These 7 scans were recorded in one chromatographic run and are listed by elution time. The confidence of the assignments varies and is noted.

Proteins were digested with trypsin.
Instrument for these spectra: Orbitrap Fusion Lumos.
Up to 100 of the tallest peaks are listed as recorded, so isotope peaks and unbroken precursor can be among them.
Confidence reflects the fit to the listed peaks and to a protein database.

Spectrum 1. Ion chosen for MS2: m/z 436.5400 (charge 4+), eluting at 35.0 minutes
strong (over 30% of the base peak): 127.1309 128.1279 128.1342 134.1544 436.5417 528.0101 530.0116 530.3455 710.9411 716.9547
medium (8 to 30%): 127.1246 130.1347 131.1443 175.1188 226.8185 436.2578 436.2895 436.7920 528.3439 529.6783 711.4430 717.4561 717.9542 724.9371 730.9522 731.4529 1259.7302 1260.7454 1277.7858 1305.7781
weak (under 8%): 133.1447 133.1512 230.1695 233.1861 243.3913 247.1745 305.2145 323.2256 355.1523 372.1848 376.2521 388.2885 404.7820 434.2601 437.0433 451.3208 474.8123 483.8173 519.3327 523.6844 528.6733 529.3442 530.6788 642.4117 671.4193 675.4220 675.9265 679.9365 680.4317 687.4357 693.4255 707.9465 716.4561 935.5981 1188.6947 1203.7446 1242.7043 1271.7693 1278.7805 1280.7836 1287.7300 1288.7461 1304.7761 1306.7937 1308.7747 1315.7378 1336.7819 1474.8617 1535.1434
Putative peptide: [TMTpro]-AK[TMTpro]ASAVK[TMTpro]R, probability 65%
Ion assignments: 127.1246 [tag reporter] | 127.1309 [tag reporter] | 128.1279 [tag reporter] | 128.1342 [tag reporter] | 130.1347 [tag reporter] | 131.1443 [tag reporter] | 133.1447 [tag reporter] | 133.1512 [tag reporter] | 134.1544 [tag reporter] | 175.1188 [y1+] | 305.2145 [tag ion] | 376.2521 [b1+] | 404.7820 [b2++] | 436.5417 [precursor++++] | 436.7920 [precursor++++ 13C] | 437.0433 [precursor++++ 13C2] | 474.8123 [b4-H2O++] | 483.8173 [b4++] | 519.3327 [b5++] | 523.6844 [b7+++] | 935.5981 [y6+]

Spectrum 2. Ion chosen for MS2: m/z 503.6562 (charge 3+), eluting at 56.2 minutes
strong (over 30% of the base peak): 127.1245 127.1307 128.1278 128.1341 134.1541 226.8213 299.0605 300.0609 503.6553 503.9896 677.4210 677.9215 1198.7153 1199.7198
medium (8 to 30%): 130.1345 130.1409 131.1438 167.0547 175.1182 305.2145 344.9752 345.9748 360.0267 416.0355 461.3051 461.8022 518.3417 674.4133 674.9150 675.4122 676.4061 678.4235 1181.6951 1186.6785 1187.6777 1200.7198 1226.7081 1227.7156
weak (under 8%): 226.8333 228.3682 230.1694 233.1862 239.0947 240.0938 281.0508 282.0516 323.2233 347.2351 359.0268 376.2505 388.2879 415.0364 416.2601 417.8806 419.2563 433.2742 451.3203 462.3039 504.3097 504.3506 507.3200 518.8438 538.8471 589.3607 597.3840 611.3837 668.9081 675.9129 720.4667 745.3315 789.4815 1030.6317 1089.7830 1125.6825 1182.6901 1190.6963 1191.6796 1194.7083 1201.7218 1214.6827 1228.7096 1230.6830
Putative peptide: [TMTpro]-QGK[TMTpro]IWIR, probability 70%
Ion assignments: 127.1245 [tag reporter] | 127.1307 [tag reporter] | 128.1278 [tag reporter] | 128.1341 [tag reporter] | 130.1345 [tag reporter] | 130.1409 [tag reporter] | 131.1438 [tag reporter] | 134.1541 [tag reporter] | 175.1182 [y1+] | 305.2145 [tag ion] | 433.2742 [b1+] | 461.8022 [b3++] | 462.3039 [b3++ 13C] | 503.6553 [precursor+++] | 503.9896 [precursor+++ 13C] | 518.3417 [b4++] | 518.8438 [b4++ 13C] | 538.8471 [y6++] | 611.3837 [b5++]

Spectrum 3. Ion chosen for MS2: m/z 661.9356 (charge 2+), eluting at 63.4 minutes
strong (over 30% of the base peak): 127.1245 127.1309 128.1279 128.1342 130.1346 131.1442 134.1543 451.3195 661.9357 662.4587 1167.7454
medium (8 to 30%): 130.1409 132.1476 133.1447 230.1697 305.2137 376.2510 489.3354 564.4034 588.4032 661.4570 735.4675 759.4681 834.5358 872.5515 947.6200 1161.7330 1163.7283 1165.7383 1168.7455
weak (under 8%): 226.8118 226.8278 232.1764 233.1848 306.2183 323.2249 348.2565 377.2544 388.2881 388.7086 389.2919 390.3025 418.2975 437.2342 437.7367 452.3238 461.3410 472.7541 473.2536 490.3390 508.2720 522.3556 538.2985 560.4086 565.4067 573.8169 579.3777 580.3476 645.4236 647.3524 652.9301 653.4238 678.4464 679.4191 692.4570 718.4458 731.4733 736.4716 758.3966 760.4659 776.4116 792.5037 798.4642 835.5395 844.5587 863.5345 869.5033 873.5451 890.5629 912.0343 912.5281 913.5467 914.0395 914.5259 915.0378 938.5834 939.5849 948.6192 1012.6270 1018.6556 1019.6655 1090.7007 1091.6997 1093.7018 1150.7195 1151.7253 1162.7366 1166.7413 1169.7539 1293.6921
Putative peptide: [TMTpro]-ALVGNLK[TMTpro], probability 90%
Matched intensity: 69%
Ion assignments: 127.1245 [tag reporter] | 127.1309 [tag reporter] | 128.1279 [tag reporter] | 128.1342 [tag reporter] | 130.1346 [tag reporter] | 130.1409 [tag reporter] | 131.1442 [tag reporter] | 132.1476 [tag reporter] | 133.1447 [tag reporter] | 134.1543 [tag reporter] | 305.2137 [tag ion] | 306.2183 [tag ion 13C] | 348.2565 [a1+] | 376.2510 [b1+] | 377.2544 [b1+ 13C] | 451.3195 [y1+] | 452.3238 [y1+ 13C] | 461.3410 [a2+] | 489.3354 [b2+] | 490.3390 [b2+ 13C] | 560.4086 [a3+] | 564.4034 [y2+] | 565.4067 [y2+ 13C] | 588.4032 [b3+] | 645.4236 [b4+] | 652.9301 [precursor-H2O++] | 653.4238 [precursor-NH3++] | 661.9357 [precursor++] | 678.4464 [y3+] | 718.4458 [y4-NH3+] | 731.4733 [a5+] | 735.4675 [y4+] | 736.4716 [y4+ 13C] | 759.4681 [b5+] | 760.4659 [b5+ 13C] | 834.5358 [y5+] | 835.5395 [y5+ 13C] | 844.5587 [a6+] | 872.5515 [b6+] | 947.6200 [y6+] | 948.6192 [y6+ 13C]

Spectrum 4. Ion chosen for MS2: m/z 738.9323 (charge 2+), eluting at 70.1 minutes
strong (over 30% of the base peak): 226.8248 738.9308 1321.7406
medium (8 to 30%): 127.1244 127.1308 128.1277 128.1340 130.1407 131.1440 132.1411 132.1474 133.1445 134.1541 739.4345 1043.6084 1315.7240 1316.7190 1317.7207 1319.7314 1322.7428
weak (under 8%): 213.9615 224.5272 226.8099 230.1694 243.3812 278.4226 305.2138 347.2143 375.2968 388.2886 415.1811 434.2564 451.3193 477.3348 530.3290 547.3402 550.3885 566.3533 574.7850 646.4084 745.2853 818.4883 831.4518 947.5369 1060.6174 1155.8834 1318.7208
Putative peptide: [TMTpro]-EIVTAELIER, probability 90%
Matched intensity: 61%
Ion assignments: 127.1244 [tag reporter] | 127.1308 [tag reporter] | 128.1277 [tag reporter] | 128.1340 [tag reporter] | 130.1407 [tag reporter] | 131.1440 [tag reporter] | 132.1411 [tag reporter] | 132.1474 [tag reporter] | 133.1445 [tag reporter] | 134.1541 [tag reporter] | 305.2138 [tag ion] | 434.2564 [b1+] | 530.3290 [y4+] | 547.3402 [b2+] | 646.4084 [b3+] | 738.9308 [precursor++] | 739.4345 [precursor++ 13C] | 818.4883 [b5+] | 831.4518 [y7+] | 947.5369 [b6+] | 1043.6084 [y9+] | 1060.6174 [b7+]

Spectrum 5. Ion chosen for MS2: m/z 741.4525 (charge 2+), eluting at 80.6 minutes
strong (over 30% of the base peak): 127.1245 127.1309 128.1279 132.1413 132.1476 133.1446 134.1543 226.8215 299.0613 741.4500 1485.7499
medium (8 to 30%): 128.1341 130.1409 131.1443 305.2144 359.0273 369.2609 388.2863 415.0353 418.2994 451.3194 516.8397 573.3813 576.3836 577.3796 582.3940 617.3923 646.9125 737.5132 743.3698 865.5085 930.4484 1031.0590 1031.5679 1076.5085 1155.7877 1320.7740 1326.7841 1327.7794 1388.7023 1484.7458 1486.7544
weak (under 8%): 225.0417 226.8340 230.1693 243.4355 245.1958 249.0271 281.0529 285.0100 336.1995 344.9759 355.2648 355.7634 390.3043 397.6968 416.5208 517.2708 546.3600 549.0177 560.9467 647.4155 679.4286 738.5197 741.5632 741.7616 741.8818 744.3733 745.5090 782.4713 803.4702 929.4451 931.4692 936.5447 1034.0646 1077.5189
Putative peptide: [TMTpro]-LQAWLDK[TMTpro], probability 75%
Ion assignments: 127.1245 [tag reporter] | 127.1309 [tag reporter] | 128.1279 [tag reporter] | 128.1341 [tag reporter] | 130.1409 [tag reporter] | 131.1443 [tag reporter] | 132.1413 [tag reporter] | 132.1476 [tag reporter] | 133.1446 [tag reporter] | 134.1543 [tag reporter] | 305.2144 [tag ion] | 390.3043 [a1+] | 418.2994 [b1+] | 451.3194 [y1+] | 546.3600 [b2+] | 617.3923 [b3+] | 679.4286 [y3+] | 741.4500 [precursor++] | 803.4702 [b4+] | 865.5085 [y4+] | 936.5447 [y5+]

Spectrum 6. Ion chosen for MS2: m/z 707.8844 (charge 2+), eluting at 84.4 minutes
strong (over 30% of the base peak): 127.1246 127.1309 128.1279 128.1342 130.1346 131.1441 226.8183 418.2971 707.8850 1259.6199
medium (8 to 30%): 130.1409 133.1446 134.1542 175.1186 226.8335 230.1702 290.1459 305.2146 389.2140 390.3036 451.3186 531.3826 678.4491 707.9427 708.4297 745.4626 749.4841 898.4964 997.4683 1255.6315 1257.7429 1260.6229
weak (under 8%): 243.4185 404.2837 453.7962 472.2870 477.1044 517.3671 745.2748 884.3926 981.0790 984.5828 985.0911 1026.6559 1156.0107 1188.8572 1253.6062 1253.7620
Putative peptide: [TMTpro]-ILFAFNDDR, probability 85%
Matched intensity: 57%
Ion assignments: 127.1246 [tag reporter] | 127.1309 [tag reporter] | 128.1279 [tag reporter] | 128.1342 [tag reporter] | 130.1346 [tag reporter] | 130.1409 [tag reporter] | 131.1441 [tag reporter] | 133.1446 [tag reporter] | 134.1542 [tag reporter] | 175.1186 [y1+] | 290.1459 [y2+] | 305.2146 [tag ion] | 390.3036 [a1+] | 418.2971 [b1+] | 531.3826 [b2+] | 678.4491 [b3+] | 707.8850 [precursor++] | 749.4841 [b4+] | 884.3926 [y7+] | 997.4683 [y8+]

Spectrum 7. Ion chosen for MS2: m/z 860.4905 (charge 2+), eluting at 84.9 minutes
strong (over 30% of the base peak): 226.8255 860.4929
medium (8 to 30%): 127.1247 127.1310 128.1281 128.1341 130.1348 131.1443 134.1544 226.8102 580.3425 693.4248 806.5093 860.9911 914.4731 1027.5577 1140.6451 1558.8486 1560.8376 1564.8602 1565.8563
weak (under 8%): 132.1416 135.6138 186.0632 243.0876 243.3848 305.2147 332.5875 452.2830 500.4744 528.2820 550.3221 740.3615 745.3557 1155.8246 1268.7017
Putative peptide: [TMTpro]-FQILPPGIYPDR, probability 90%
Matched intensity: 52%
Ion assignments: 127.1247 [tag reporter] | 127.1310 [tag reporter] | 128.1281 [tag reporter] | 128.1341 [tag reporter] | 130.1348 [tag reporter] | 131.1443 [tag reporter] | 132.1416 [tag reporter] | 134.1544 [tag reporter] | 305.2147 [tag ion] | 452.2830 [b1+] | 528.2820 [int. PPGIY] | 580.3425 [b2+] | 693.4248 [b3+] | 806.5093 [b4+] | 860.4929 [precursor++] | 860.9911 [precursor++ 13C] | 914.4731 [y8+] | 1027.5577 [y9+] | 1140.6451 [y10+] | 1268.7017 [y11+]